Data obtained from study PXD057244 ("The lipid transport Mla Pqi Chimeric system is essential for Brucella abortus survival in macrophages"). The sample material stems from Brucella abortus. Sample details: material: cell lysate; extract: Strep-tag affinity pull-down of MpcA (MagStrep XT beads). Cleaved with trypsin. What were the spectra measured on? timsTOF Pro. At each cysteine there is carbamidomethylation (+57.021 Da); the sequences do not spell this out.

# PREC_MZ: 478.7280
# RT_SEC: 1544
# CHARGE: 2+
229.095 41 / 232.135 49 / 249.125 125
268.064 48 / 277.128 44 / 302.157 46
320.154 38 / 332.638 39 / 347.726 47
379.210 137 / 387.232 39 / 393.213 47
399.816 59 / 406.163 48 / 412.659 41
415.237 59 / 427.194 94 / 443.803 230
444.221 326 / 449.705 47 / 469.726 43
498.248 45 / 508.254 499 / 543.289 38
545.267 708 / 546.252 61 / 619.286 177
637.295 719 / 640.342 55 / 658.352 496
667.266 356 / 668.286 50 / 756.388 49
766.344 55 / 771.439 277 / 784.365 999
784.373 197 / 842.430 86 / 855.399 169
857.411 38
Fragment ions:
  379.210 y3
  508.254 y4
  637.295 y5
  784.365 y6
  855.399 y7
  619.286 y5-H2O
  469.726 precursor-H2O++
  406.163 int FEE
Top hit: TAFEEFGR
Reliability: 99%
Modified residues: none | Molecular formula: C43H61N11O14 | Monoisotopic mass: 955.4399 Da | Mass error: +1.6 ppm | Share of listed intensity explained: 42% | Bond coverage: 5 of 7 | Protein: Oxidoreductase, short-chain dehydrogenase/reductase family (BruAb2_0455, Q578Q6) | Organism: Brucella abortus | Measured neutral mass: 955.441 Da | Order taken from the database: F6-R8